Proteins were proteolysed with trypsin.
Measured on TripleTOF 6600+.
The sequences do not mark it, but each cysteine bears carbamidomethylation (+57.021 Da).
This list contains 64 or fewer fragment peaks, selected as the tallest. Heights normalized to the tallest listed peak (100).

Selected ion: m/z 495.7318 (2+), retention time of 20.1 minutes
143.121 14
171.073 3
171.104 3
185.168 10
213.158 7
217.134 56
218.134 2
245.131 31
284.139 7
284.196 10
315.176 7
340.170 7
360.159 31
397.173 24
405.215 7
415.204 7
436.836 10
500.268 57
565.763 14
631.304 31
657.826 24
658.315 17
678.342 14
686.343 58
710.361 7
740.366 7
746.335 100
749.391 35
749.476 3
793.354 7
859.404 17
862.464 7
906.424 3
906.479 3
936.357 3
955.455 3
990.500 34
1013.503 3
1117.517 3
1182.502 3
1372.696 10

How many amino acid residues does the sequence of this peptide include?
Residues: 8.

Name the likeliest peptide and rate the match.
MLDMPPMR
Confidence in the match: high, 99%

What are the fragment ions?
y4 at 500.268, y5 at 631.304, y6 at 746.335, y7 at 859.404, b2 at 245.131, b3 at 360.159, a2 at 217.134

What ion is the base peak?
What appears at m/z 746.335 is y6, namely the last 6 residues (DMPPMR), charge 1+.

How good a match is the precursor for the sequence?
The calculated m/z comes out at 495.7321, for an error of -0.6 ppm.